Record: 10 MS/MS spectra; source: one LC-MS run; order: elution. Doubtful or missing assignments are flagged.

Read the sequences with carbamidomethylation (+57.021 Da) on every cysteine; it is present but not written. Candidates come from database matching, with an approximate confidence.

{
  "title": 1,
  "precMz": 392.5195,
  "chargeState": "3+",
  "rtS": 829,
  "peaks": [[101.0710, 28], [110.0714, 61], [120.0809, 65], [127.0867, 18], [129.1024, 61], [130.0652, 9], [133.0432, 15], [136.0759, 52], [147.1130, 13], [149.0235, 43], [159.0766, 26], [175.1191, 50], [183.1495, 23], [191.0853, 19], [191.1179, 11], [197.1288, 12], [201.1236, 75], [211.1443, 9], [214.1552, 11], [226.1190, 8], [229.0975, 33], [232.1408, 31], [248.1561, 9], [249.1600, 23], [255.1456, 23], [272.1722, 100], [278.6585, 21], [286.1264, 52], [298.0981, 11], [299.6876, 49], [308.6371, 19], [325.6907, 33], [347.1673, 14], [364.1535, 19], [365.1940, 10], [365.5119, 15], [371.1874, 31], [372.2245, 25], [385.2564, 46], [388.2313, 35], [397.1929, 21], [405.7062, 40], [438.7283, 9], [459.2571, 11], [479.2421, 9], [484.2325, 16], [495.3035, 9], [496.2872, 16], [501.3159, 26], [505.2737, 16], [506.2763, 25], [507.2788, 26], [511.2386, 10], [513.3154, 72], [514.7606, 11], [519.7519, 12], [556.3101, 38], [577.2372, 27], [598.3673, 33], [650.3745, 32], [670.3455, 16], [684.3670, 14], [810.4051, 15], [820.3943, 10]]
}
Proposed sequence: M(+15.99)AFCHQIPR
Posterior probability: 99%
Calculated monoisotopic mass: 1174.5376 Da
Residues whose order the peaks leave open: none
Peak identities:
immonium Q	101.07
immonium H	110.07
immonium F	120.08
immonium C(cam)	133.04
y1	175.12
a2	191.09
y2-NH3	255.15
y2	272.17
y5 2+	325.69
precursor-CH4SO 3+	371.19
y3	385.26
y6-NH3 2+	397.19
y6 2+	405.71
y7 2+	479.24
y4-H2O	495.30
y4-NH3	496.29
y4	513.32
y8 2+	514.76
y5	650.37
y6	810.41

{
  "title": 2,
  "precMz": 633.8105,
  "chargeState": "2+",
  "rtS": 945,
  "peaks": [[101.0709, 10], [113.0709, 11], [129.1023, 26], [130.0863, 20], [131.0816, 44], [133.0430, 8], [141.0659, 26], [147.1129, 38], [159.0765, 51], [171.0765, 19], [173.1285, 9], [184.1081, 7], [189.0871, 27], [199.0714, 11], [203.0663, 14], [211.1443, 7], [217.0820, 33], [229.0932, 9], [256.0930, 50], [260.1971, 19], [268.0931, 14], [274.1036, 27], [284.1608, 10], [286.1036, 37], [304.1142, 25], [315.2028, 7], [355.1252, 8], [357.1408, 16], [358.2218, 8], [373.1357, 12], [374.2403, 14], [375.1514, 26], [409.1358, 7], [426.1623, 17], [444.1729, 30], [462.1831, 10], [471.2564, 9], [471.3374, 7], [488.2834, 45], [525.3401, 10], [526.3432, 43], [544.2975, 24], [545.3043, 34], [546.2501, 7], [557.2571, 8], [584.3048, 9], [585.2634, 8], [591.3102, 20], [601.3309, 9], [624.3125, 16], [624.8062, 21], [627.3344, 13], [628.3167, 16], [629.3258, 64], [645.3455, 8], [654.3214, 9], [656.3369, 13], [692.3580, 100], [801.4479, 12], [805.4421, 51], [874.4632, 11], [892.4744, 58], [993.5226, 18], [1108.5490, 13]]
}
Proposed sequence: GTDTSNKSEISK
Posterior probability: 85%
Calculated monoisotopic mass: 1265.6099 Da
Residues whose order the peaks leave open: G1-T2, N6-S11
Peak identities:
y1-H2O	129.10
y1-NH3	130.09
a2	131.08
b2-H2O	141.07
y1	147.11
b2	159.08
b3-H2O	256.09
b3	274.10
int(DTS-H2O)	286.10
int(DTS)	304.11
b4-H2O	357.14
b4	375.15
b5-H2O	444.17
b5	462.18
precursor-H2O 2+	624.81
y7	805.44
y8-H2O	874.46
y8	892.47
y9	993.52
y10	1108.55

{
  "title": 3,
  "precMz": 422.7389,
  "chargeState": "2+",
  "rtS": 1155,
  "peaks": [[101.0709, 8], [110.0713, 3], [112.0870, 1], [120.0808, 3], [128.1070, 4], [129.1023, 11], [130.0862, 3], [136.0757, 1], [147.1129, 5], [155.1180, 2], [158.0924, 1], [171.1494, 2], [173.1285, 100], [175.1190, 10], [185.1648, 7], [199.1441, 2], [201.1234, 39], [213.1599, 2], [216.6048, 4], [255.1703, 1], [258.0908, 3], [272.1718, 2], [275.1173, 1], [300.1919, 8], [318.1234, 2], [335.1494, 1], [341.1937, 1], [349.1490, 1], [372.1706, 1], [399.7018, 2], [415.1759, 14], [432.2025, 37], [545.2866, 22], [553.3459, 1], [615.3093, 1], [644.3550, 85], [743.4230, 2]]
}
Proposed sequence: TVVIPCR
Posterior probability: 99%
Calculated monoisotopic mass: 843.4637 Da
Residues whose order the peaks leave open: none
Peak identities:
immonium R-NH3	112.09
y1-NH3	158.09
int(VV-CO)	171.15
a2	173.13
y1	175.12
int(VI-CO)	185.16
int(VV)	199.14
b2	201.12
int(VI)	213.16
int(PC)	258.09
b3	300.19
y2-NH3	318.12
y2	335.15
y3-NH3	415.18
y3	432.20
y4	545.29
y5	644.36
y6	743.42

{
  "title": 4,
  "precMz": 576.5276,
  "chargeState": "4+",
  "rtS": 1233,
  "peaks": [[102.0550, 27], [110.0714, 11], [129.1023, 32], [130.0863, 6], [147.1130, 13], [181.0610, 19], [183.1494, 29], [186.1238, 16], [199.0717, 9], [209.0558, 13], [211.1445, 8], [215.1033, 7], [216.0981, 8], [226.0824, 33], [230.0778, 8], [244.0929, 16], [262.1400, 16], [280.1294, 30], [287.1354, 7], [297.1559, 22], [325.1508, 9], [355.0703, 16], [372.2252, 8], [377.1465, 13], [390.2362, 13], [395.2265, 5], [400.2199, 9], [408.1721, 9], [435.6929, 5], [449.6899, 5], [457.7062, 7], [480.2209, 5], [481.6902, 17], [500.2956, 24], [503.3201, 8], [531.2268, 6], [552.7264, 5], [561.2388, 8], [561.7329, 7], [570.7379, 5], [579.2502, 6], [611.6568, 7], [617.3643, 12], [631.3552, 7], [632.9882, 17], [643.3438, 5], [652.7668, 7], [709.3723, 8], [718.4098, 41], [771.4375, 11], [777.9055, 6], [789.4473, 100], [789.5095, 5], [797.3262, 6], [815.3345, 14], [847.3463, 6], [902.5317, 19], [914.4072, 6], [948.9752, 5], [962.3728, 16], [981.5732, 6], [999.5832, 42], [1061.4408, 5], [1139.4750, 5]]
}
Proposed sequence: ENVDNLHTSM(+15.99)M(+15.99)PLATNLKDK
Posterior probability: 50%
Could also be: ENMDNLHTSMMPLATNLKDK 40%
More than one peptide fits the precursor and some of the fragments.
Peak identities (top candidate):
a1	102.06
immonium H	110.07
y1-H2O	129.10
y1-NH3	130.09
y1	147.11
int(PL-CO)	183.15
int(PL)	211.14
int(VD)	215.10
a2	216.10
b2-H2O	226.08
int(DN)	230.08
b2	244.09
y2	262.14
int(ATN)	287.14
b3-H2O	325.15
y3-H2O	372.23
y3	390.24
y7 2+	395.23
int(LATN)	400.22
int(DNLH)	480.22
y9 2+	500.30
y4	503.32
b10-NH3 2+	570.74
b10 2+	579.25
y5	617.36
b11 2+	652.77
y6	718.41
y7-H2O	771.44
y7	789.45
y8	902.53
y9-H2O	981.57
y9	999.58
b10-H2O	1139.48

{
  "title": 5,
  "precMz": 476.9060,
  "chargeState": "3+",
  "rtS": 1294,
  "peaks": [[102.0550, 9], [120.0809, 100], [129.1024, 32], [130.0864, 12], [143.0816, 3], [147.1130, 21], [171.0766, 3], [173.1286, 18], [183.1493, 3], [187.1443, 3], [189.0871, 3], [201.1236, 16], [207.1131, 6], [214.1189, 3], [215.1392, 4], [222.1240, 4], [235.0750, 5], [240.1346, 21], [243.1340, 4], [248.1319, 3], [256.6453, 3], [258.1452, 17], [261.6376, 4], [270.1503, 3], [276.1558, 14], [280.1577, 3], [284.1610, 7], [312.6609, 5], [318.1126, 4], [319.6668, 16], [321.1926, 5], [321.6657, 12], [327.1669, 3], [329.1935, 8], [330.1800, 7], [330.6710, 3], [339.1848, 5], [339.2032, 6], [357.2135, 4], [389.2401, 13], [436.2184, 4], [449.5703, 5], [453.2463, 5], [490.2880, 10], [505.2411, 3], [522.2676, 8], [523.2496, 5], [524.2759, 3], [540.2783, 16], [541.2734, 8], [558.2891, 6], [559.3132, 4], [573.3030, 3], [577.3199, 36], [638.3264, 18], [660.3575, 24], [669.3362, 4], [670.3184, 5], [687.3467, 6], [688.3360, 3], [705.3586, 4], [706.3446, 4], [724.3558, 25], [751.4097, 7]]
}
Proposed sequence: EKVNSFM(+15.99)STLEK
Posterior probability: 99%
Calculated monoisotopic mass: 1427.6966 Da
Residues whose order the peaks leave open: E1-K2, N4-S5
Peak identities:
a1	102.06
immonium F	120.08
y1-H2O	129.10
y1-NH3	130.09
y1	147.11
int(ST-H2O)	171.08
int(TL-CO)	187.14
int(ST)	189.09
int(VN)	214.12
int(TL)	215.14
int(M(+15.99)S)	235.08
b2-H2O	240.13
int(LE)	243.13
b2	258.15
y2	276.16
y5-H2O 2+	280.16
b3-H2O	339.20
b3	357.21
y3	389.24
y7 2+	436.22
b4-H2O	453.25
y4	490.29
b5-H2O	540.28
b5	558.29
y5-H2O	559.31
y5	577.32
y6-CH4SO	660.36
b6-H2O	687.35
b6-NH3	688.34
b6	705.36
y6-H2O	706.34
y6	724.36

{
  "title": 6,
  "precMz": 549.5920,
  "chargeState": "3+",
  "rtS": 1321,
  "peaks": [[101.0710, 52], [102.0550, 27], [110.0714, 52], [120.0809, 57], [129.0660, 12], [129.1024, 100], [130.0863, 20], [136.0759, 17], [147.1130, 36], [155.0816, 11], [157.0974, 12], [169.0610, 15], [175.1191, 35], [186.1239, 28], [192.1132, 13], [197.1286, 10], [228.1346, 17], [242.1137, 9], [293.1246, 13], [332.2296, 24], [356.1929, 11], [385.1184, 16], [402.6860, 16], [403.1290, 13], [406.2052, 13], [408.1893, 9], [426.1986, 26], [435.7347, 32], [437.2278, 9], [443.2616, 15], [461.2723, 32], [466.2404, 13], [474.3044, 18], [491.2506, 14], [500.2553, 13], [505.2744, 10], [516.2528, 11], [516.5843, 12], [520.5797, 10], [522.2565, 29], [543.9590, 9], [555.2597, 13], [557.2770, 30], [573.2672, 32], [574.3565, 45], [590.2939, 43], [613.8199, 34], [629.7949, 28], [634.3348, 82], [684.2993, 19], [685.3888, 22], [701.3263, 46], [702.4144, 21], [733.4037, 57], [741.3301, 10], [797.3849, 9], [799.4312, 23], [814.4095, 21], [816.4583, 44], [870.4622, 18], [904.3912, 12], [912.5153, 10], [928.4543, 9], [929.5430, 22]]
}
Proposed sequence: EGSM(+15.99)LNEHVCSVIR
Posterior probability: 99%
Calculated monoisotopic mass: 1645.7552 Da
Residues whose order the peaks leave open: E1-M4, S11-I13
Peak identities:
a1	102.06
immonium H	110.07
b2-H2O	169.06
y1	175.12
b4-H2O	403.13
y7 2+	435.73
y4	474.30
y8-H2O 2+	491.25
y8 2+	500.26
y9 2+	557.28
y10 2+	613.82
y5	634.33
y6	733.40
y7	870.46

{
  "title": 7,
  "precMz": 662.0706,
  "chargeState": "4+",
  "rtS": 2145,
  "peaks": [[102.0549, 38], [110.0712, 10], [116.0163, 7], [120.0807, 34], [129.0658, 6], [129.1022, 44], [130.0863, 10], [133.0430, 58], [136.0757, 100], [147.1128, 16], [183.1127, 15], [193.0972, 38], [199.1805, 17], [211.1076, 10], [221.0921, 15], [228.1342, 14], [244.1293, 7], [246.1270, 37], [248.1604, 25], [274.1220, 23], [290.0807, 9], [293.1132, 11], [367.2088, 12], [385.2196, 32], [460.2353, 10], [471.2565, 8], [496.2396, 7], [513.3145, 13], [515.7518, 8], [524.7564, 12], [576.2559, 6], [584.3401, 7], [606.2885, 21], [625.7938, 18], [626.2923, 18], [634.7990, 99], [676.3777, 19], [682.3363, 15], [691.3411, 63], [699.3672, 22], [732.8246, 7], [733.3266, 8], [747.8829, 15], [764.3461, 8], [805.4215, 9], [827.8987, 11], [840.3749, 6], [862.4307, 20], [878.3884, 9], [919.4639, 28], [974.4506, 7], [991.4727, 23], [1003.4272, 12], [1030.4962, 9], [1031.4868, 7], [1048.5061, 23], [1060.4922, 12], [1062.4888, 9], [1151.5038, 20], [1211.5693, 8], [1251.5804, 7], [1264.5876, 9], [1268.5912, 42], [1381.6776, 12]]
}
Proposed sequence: LNDKLDYECLIGYENEYKHTK
Posterior probability: 99%
Calculated monoisotopic mass: 2644.2479 Da
Residues whose order the peaks leave open: L1-N2, D3-K4
Peak identities:
immonium E	102.05
immonium H	110.07
y1-H2O	129.10
y1-NH3	130.09
immonium C(cam)	133.04
immonium Y	136.08
y1	147.11
int(GY-CO)	193.10
b2-NH3	211.11
int(GY)	221.09
b2	228.13
int(DK)	244.13
int(CL-CO)	246.13
y2	248.16
int(CL)	274.12
int(EC)	290.08
int(YE)	293.11
y3-H2O	367.21
y3	385.22
y7 2+	460.24
b4	471.26
b8 2+	496.24
y4	513.31
y8-H2O 2+	515.75
y8 2+	524.76
b9 2+	576.26
b5	584.34
y9 2+	606.29
y10-H2O 2+	625.79
y10-H2O 2+ iso1	626.29
y10 2+	634.80
y5	676.38
b6-NH3	682.34
y11 2+	691.34
b6	699.37
y12 2+	747.88
y6	805.42
y13 2+	827.90
b7	862.43
y7	919.46
b8-NH3	974.45
b8	991.47
y8-H2O	1030.50
y8-NH3	1031.49
y8	1048.51
b9	1151.50
y9	1211.57
b10	1264.59
y10	1268.59
y11	1381.68

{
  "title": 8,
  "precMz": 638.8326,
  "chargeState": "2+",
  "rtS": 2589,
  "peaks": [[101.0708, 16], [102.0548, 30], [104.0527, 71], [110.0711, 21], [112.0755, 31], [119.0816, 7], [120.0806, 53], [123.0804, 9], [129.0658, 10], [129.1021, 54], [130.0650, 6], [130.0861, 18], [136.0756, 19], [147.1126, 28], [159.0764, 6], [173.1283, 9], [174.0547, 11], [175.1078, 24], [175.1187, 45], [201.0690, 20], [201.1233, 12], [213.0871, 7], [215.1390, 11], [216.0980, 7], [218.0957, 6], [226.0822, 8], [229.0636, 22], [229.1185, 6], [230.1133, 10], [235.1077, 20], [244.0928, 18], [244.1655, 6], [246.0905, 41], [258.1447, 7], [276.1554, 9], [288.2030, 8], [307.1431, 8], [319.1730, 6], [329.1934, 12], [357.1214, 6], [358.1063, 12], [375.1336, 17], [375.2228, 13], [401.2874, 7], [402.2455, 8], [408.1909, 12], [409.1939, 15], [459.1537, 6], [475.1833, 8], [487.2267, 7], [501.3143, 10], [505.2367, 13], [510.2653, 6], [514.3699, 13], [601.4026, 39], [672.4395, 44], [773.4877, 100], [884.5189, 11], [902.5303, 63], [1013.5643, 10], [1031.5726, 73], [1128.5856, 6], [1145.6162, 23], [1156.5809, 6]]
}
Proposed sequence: MNEETASLLLR
Posterior probability: 99%
Calculated monoisotopic mass: 1275.6493 Da
Residues whose order the peaks leave open: none
Peak identities:
immonium E	102.05
immonium M	104.05
int(AS)	159.08
int(SL-CO)	173.13
y1	175.12
int(SL)	201.12
int(NE-CO)	216.10
a2	218.10
int(NE-H2O)	226.08
b2-NH3	229.06
int(NE)	244.09
b2	246.09
y2	288.20
b3-H2O	357.12
b3-NH3	358.11
b3	375.13
y3	401.29
y4	514.37
y5	601.40
y6	672.44
y7	773.49
y8-H2O	884.52
y8	902.53
y9-H2O	1013.56
y9	1031.57
y10-NH3	1128.59
y10	1145.62

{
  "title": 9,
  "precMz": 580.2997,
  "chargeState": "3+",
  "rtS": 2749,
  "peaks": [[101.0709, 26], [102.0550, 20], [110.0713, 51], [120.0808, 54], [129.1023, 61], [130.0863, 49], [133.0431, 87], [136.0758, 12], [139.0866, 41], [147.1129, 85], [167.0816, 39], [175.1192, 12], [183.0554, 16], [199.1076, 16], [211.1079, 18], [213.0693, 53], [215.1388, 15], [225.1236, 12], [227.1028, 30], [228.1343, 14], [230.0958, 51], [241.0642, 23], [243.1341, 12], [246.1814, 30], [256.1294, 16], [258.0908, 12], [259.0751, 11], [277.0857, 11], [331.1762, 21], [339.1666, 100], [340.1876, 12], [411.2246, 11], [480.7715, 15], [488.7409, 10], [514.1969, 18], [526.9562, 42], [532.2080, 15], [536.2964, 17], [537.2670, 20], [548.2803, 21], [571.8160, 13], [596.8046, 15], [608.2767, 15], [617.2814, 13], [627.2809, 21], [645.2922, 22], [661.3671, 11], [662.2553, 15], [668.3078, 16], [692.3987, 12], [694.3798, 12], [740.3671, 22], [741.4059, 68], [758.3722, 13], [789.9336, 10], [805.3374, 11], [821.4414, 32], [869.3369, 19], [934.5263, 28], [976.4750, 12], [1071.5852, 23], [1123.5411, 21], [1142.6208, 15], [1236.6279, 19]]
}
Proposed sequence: CPPEIAHLEEGFLVK
Posterior probability: 99%
Calculated monoisotopic mass: 1737.8760 Da
Residues whose order the peaks leave open: P3-I5, E10-G11, F12-L13
Peak identities:
immonium E	102.06
immonium H	110.07
immonium F	120.08
y1-H2O	129.10
y1-NH3	130.09
a1	133.04
y1	147.11
int(PE-CO)	199.11
int(EI-CO)	215.14
int(EI-H2O)	225.12
int(PE)	227.10
a2	230.10
int(EI)	243.13
y2	246.18
b2	258.09
int(PEI)	340.19
y7 2+	411.22
y14 3+	526.96
y9 2+	536.30
int(PEIAH)	548.28
y10 2+	571.82
b11-H2O 2+	608.28
b11 2+	617.28
int(PEIAHL)	661.37
b6	668.31
y6	692.40
y13 2+	741.41
y14 2+	789.93
y7	821.44
y8	934.53
y9	1071.59
y10	1142.62

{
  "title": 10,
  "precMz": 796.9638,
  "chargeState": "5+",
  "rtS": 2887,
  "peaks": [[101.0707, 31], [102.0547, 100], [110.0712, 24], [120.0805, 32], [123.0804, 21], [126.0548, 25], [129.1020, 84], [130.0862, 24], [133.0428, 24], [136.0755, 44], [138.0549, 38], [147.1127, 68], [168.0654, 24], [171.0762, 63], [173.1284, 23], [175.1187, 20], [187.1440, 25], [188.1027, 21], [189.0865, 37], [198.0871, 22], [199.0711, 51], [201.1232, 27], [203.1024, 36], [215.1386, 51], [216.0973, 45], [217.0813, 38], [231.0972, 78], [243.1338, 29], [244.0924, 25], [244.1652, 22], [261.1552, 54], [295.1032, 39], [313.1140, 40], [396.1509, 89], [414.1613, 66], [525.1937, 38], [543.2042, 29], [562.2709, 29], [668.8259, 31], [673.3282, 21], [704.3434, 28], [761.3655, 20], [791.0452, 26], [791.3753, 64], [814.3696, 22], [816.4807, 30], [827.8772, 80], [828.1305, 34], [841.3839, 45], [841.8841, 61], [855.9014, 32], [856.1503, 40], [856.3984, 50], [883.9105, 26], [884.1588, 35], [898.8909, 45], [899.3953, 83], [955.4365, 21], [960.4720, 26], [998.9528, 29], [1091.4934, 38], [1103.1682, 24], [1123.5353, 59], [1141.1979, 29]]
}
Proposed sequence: ESNTELTEDCEIKHLGQSLDCNANVYMRPWENK
Posterior probability: 90%
Calculated monoisotopic mass: 3979.7775 Da
Residues whose order the peaks leave open: E1-S2, N3-L6, T7-L15, G16-Q17, N24-V25, M27-R28, P29-E31
Peak identities:
immonium Q	101.07
a1	102.05
immonium H	110.07
y1-H2O	129.10
y1-NH3	130.09
immonium C(cam)	133.04
immonium Y	136.08
y1	147.11
a2	189.09
b2-H2O	199.07
b2	217.08
y2	261.16
b3-H2O	313.11
b4-H2O	414.16
b5-H2O	543.20
y8 2+	562.27
y10 2+	668.83
y5	673.33
y11 2+	704.34
y12 2+	761.37
y13 2+	841.38
y13 2+ iso1	841.88
y14 2+	898.89
y14 2+ iso1	899.40
y15 2+	955.44
y7	960.47
y16 2+	998.95
y18 2+	1091.49
y27 3+	1103.17
y8	1123.54

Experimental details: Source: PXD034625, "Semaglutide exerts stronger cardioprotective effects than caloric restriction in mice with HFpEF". The sample originates from Mus musculus. Sample details: material: blood plasma. The proteins were cleaved with trypsin. Peptide fragmentation: HCD.